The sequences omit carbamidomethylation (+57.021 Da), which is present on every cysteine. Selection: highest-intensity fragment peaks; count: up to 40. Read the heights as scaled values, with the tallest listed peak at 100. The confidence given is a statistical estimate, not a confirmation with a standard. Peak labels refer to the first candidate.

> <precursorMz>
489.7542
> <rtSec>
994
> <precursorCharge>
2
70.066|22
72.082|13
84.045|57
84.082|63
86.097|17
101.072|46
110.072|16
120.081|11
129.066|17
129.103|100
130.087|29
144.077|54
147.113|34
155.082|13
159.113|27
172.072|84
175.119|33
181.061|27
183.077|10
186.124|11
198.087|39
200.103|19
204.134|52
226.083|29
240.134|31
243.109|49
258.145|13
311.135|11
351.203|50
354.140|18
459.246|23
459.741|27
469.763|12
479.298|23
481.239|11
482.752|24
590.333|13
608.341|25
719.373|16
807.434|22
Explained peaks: E-18 immonium (84.045); K-17 immonium (84.082); Q immonium (101.072); F immonium (120.081); y1-18 (129.103); y1-17 (130.087); a1 (144.077); y1 (147.113); b1 (172.072); y2-18 (186.124); internal AQ (200.103); y2 (204.134); b2-17 (226.083); internal EK-18 (240.134); b2 (243.109); internal EK (258.145); y3 (351.203); b3-17 (354.140); y4 (479.298); parent-17(2+) (481.239); y5-18 (590.333); y5 (608.341); y6-17 (719.373); y7 (807.434)
Suggested sequence: [+43.0058]-QAQEKFGK (confident, 99%)
Protein: Lactotransferrin (LTF, P02788)
Location: 292-299
Taxon: Homo sapiens
Residues the ladder does not order: none

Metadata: Taxonomy: Homo sapiens. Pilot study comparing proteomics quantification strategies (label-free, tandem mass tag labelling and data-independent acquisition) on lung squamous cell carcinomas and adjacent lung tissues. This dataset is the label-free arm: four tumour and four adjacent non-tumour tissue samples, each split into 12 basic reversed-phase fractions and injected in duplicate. Sample conditions: material: lung tissue; clinical group: lung squamous cell carcinoma tumor; method: label-free LC-MS/MS, Q Exactive, basic reversed-phase fractionation; fraction: bRPLC fraction 09. Proteins were proteolysed with trypsin. Frag. method: HCD.